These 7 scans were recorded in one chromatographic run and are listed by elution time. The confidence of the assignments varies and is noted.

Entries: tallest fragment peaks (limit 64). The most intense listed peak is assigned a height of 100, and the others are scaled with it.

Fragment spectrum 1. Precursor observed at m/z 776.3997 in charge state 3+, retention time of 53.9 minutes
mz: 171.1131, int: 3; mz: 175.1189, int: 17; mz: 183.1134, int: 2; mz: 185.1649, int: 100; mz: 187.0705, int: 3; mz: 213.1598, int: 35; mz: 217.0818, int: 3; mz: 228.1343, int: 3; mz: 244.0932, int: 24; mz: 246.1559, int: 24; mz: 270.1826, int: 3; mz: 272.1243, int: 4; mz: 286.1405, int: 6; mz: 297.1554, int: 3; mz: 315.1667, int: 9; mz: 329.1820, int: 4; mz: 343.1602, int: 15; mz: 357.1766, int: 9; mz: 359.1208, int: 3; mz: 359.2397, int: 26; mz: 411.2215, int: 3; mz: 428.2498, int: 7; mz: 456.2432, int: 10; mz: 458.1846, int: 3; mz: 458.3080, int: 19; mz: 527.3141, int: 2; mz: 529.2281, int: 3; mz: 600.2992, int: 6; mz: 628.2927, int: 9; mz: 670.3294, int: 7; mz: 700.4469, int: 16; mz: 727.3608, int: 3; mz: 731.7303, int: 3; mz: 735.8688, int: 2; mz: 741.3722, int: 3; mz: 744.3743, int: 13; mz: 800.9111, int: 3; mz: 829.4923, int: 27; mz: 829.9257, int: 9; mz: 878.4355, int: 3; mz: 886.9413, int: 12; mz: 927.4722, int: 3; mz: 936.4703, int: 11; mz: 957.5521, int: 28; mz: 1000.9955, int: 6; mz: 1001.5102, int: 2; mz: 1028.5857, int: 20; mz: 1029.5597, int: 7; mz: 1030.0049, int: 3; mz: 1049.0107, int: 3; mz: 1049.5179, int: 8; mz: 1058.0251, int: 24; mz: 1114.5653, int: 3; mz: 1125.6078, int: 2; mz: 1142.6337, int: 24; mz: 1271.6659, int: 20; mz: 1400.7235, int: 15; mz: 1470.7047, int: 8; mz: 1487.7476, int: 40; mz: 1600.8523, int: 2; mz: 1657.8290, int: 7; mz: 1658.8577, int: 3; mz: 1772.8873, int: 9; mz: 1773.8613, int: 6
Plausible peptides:
  VLGGEVDGLSEENAQEK[GG]VLAR [secure]
Assignments:
y(1): 175.1189
y(2): 246.1559
y(3): 359.2397
y(4): 458.3080
y(5): 700.4469
y(6): 829.4923
y(7): 957.5521
y(8): 1028.5857
y(9): 1142.6337
y(10): 1271.6659
y(11): 1400.7235
y(12): 1487.7476
y(12)²⁺: 744.3743
y(13): 1600.8523
y(13)²⁺: 800.9111
y(14): 1657.8290
y(15): 1772.8873
y(15)²⁺: 886.9413
y(16)²⁺: 936.4703
y(17)²⁺: 1000.9955
y(19)²⁺: 1058.0251
y(20)²⁺: 1114.5653
b(2): 213.1598
b(3): 270.1826
b(5): 456.2432
b(7): 670.3294
b(8): 727.3608
b(10): 927.4722
y(9)-NH3: 1125.6078
y(12)-NH3: 1470.7047
y(12)-NH3²⁺: 735.8688
y(15)-NH3²⁺: 878.4355
y(19)-H2O²⁺: 1049.0107
y(19)-NH3²⁺: 1049.5179
a(2): 185.1649
a(5): 428.2498
internal-LG: 171.1131
internal-GE: 187.0705
internal-SE: 217.0818
internal-LGG: 228.1343
internal-EN: 244.0932
internal-VDG: 272.1243
internal-GEV: 286.1405
internal-GGEV: 343.1602
internal-LGGE: 357.1766

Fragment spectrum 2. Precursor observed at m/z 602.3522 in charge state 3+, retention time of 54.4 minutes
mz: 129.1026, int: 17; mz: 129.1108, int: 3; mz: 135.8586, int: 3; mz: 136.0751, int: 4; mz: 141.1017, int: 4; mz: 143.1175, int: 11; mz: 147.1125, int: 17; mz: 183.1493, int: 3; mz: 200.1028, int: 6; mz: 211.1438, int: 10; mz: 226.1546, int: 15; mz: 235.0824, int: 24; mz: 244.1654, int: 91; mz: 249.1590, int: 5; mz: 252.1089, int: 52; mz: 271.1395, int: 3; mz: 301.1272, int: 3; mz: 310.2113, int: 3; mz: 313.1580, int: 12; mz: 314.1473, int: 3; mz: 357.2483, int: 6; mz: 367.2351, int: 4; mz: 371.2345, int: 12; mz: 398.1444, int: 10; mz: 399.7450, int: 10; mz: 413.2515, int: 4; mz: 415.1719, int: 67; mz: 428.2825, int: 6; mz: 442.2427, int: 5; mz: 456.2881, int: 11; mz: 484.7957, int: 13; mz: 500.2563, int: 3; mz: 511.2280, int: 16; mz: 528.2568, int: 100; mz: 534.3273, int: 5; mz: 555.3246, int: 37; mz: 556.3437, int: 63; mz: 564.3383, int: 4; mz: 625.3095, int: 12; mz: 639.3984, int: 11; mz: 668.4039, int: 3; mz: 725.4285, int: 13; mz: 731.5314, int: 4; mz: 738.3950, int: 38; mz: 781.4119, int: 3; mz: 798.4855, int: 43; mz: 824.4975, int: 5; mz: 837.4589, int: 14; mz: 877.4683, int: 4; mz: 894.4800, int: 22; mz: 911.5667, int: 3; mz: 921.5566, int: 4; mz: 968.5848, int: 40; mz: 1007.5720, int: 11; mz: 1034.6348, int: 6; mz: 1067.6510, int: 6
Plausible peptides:
  NHYIPLVGIK[GG]GAALPK [secure]
Assignments:
y(1): 147.1125
y(2): 244.1654
y(3): 357.2483
y(4): 428.2825
y(6): 556.3437
y(7): 798.4855
y(7)²⁺: 399.7450
y(8): 911.5667
y(8)²⁺: 456.2881
y(9): 968.5848
y(9)²⁺: 484.7957
y(10): 1067.6510
y(10)²⁺: 534.3273
y(12)²⁺: 639.3984
y(15)³⁺: 564.3383
b(2): 252.1089
b(3): 415.1719
b(4): 528.2568
b(5): 625.3095
b(5)²⁺: 313.1580
b(6): 738.3950
b(7): 837.4589
b(8): 894.4800
b(9): 1007.5720
y(1)-H2O: 129.1026
y(2)-H2O: 226.1546
b(2)-NH3: 235.0824
b(3)-NH3: 398.1444
b(4)-NH3: 511.2280
b(8)-NH3: 877.4683
internal-IP-CO: 183.1493
internal-GAA: 200.1028
internal-IP: 211.1438
internal-HY: 301.1272
internal-PLV: 310.2113
internal-PLVG: 367.2351
internal-GIK[GG]: 413.2515
internal-K[GG]GAA: 442.2427
imm. Y: 136.0751

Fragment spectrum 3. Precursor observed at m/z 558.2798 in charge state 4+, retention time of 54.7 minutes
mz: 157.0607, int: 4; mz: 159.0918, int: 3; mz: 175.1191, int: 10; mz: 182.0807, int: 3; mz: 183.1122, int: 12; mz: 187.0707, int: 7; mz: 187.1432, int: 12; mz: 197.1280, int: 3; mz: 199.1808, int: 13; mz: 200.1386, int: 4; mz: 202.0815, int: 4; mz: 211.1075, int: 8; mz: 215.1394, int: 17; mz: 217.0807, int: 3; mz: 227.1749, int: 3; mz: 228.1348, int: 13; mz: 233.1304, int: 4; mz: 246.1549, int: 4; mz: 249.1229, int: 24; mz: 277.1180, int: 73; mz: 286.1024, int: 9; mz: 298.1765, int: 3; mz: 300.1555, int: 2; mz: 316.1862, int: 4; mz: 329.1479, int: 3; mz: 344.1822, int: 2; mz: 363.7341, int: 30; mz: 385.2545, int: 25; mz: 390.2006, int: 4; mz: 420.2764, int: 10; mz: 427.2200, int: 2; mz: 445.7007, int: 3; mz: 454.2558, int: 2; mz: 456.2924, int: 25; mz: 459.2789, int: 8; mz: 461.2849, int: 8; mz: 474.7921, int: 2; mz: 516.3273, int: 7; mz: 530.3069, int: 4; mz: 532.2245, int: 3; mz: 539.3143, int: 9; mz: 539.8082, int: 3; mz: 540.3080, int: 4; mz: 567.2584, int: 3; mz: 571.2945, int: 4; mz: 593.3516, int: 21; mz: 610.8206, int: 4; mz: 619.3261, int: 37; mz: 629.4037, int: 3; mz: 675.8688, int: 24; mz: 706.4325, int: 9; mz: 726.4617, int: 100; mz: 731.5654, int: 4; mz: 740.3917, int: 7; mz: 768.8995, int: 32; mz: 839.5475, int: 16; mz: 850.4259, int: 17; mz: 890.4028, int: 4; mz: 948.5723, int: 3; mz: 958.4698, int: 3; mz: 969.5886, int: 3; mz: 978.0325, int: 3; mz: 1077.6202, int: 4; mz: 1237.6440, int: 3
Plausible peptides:
  LNSSEYGELC[Carbamidomethyl]EK[GG]LHAPIR [secure]
Assignments:
y(1): 175.1191
y(3): 385.2545
y(4): 456.2924
y(5): 593.3516
y(6): 706.4325
y(7): 948.5723
y(7)²⁺: 474.7921
y(8): 1077.6202
y(8)²⁺: 539.3143
y(9): 1237.6440
y(9)²⁺: 619.3261
y(10)²⁺: 675.8688
y(11)²⁺: 740.3917
y(12)²⁺: 768.8995
y(13)²⁺: 850.4259
y(15)²⁺: 958.4698
b(2): 228.1348
y(8)-H2O²⁺: 530.3069
y(9)-NH3²⁺: 610.8206
b(2)-NH3: 211.1075
a(2): 200.1386
internal-GEL: 300.1555

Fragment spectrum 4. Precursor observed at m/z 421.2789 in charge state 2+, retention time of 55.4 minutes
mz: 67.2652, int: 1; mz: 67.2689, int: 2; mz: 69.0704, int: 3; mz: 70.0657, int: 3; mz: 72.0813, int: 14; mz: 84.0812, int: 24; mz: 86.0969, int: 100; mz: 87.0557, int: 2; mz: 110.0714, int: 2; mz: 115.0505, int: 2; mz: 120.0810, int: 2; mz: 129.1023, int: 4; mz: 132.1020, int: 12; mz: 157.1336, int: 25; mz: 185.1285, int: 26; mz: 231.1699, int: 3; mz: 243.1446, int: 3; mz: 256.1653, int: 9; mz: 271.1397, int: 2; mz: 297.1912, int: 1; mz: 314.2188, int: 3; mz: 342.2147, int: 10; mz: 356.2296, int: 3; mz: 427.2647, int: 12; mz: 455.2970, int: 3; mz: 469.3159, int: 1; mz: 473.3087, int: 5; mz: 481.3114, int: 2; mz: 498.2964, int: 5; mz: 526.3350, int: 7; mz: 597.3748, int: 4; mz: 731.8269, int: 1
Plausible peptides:
  IAALK[GG]VI [outside chance]
  LAALK[GG]VL [outside chance]
  LAAIK[GG]VI [outside chance]
Assignments for the leading candidate:
y(1): 132.1020
y(2): 231.1699
y(3): 473.3087
b(2): 185.1285
b(3): 256.1653
y(3)-H2O: 455.2970
b(5)-H2O²⁺: 297.1912
a(2): 157.1336
internal-K[GG]V-CO: 314.2188
internal-K[GG]V: 342.2147
internal-LK[GG]: 356.2296
internal-ALK[GG]: 427.2647
internal-ALK[GG]V: 526.3350
imm. V: 72.0813
imm. L/I: 86.0969

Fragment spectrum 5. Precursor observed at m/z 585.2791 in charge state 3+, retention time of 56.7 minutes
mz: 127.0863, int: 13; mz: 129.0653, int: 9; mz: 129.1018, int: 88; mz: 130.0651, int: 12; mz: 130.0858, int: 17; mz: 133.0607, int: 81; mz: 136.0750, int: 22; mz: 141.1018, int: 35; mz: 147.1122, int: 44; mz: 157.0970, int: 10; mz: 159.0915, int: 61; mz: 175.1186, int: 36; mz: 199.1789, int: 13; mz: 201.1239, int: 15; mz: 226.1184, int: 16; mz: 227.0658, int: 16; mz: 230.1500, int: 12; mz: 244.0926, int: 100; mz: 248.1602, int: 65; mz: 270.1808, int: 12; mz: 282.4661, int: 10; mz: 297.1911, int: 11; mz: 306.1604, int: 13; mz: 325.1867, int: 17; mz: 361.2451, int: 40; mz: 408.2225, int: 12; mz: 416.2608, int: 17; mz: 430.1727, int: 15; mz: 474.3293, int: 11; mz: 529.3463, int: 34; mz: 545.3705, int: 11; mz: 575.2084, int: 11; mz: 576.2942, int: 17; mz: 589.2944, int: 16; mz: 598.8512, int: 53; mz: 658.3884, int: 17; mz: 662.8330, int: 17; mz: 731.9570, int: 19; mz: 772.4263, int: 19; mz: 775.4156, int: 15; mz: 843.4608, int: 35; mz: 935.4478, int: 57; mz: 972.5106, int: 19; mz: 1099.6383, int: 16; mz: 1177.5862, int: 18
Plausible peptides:
  DQWFK[GG]C[Carbamidomethyl]DDAIITK [secure]
Assignments:
y(1): 147.1122
y(2): 248.1602
y(3): 361.2451
y(4): 474.3293
y(5): 545.3705
y(7): 775.4156
y(8): 935.4478
y(9): 1177.5862
y(9)²⁺: 589.2944
y(10)²⁺: 662.8330
b(2): 244.0926
b(3): 430.1727
y(1)-H2O: 129.1018
y(1)-NH3: 130.0858
y(2)-H2O: 230.1500
b(2)-NH3: 227.0658
internal-WFK[GG]: 576.2942
imm. W: 159.0915

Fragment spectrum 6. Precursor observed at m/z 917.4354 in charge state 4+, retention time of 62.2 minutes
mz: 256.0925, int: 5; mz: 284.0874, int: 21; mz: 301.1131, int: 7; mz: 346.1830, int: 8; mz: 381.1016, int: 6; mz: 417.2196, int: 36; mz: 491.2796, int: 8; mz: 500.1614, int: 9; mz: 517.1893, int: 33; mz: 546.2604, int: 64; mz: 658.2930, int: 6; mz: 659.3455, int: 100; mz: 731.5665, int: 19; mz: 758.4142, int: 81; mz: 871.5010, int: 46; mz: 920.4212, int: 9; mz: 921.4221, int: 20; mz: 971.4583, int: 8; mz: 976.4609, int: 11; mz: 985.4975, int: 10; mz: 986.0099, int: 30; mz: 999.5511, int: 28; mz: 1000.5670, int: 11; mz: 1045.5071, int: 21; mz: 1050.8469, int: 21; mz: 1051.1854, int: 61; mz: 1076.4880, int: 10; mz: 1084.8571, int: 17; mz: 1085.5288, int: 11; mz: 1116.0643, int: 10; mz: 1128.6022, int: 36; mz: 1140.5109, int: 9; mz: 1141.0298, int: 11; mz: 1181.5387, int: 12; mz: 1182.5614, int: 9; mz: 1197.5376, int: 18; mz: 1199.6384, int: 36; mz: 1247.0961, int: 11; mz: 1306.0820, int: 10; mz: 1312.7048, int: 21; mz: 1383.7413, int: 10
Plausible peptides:
  GNEDTPYEAVHSHPYPC[Carbamidomethyl]SK[GG]ALAEQLVLEANGR [probable]
Assignments:
y(3): 346.1830
y(4): 417.2196
y(5): 546.2604
y(6): 659.3455
y(7): 758.4142
y(8): 871.5010
y(9): 999.5511
y(10): 1128.6022
y(11): 1199.6384
y(12): 1312.7048
y(13): 1383.7413
y(17)²⁺: 985.4975
y(27)³⁺: 1050.8469
b(3): 301.1131
b(5): 517.1893
y(9)-H2O²⁺: 491.2796
b(3)-NH3: 284.0874
b(5)-NH3: 500.1614
internal-PC[Carbamidomethyl]SK[GG]A: 658.2930
y(27)³⁺ isotope: 1051.1854

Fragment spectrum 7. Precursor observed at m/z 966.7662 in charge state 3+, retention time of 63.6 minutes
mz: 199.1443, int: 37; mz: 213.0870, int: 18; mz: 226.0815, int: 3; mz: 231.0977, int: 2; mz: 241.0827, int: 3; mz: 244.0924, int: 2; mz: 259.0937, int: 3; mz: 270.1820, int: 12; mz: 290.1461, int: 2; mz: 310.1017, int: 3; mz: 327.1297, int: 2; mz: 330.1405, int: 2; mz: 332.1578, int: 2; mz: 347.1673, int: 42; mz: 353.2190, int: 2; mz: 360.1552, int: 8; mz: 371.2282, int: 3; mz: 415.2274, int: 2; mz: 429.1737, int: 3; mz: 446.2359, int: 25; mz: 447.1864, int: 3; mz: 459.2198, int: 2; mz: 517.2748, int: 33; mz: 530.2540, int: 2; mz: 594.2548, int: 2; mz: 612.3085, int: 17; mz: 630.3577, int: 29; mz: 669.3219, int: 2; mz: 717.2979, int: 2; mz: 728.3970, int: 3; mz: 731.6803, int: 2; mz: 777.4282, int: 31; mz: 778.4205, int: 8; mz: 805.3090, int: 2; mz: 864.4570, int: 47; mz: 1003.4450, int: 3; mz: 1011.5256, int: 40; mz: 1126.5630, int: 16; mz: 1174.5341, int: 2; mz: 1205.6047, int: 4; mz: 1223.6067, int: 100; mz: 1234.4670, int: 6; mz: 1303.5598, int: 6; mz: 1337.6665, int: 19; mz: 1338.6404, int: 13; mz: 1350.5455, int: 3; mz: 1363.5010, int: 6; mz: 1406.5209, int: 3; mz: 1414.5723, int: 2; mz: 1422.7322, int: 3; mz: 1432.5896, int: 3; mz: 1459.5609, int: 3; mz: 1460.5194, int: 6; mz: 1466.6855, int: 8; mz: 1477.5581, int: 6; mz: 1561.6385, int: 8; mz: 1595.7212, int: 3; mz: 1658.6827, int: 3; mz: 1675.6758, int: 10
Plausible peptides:
  VVATK[GG]DC[Carbamidomethyl]DGNEEENPDFSFLAVGDR [secure]
Assignments:
y(2): 290.1461
y(3): 347.1673
y(4): 446.2359
y(5): 517.2748
y(6): 630.3577
y(7): 777.4282
y(8): 864.4570
y(9): 1011.5256
y(10): 1126.5630
y(11): 1223.6067
y(11)²⁺: 612.3085
y(12): 1337.6665
y(12)²⁺: 669.3219
y(13): 1466.6855
y(14): 1595.7212
b(2): 199.1443
b(3): 270.1820
b(4): 371.2282
b(6): 728.3970
b(8): 1003.4450
b(10): 1174.5341
b(11): 1303.5598
b(12): 1432.5896
b(13): 1561.6385
b(14): 1675.6758
y(3)-NH3: 330.1405
y(11)-H2O: 1205.6047
b(4)-H2O: 353.2190
b(12)-H2O: 1414.5723
b(14)-NH3: 1658.6827
internal-PD: 213.0870
internal-NE-H2O: 226.0815
internal-EE-CO: 231.0977
internal-EE-H2O: 241.0827
internal-NE: 244.0924
internal-EE: 259.0937
internal-NPD: 327.1297
internal-PDF: 360.1552
internal-ATK[GG]: 415.2274
internal-PDFS: 447.1864
internal-TK[GG]D: 459.2198
internal-ATK[GG]D: 530.2540
internal-PDFSF: 594.2548

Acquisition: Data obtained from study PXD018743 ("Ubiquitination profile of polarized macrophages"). Sample from Mus musculus. Sample conditions: material: macrophages; treatment: vehicle (PBS); extract: K-ε-GG ubiquitin remnant peptide enrichment. Proteins were subjected to digestion with trypsin. Fragment spectra were generated by HCD and measured on Q Exactive.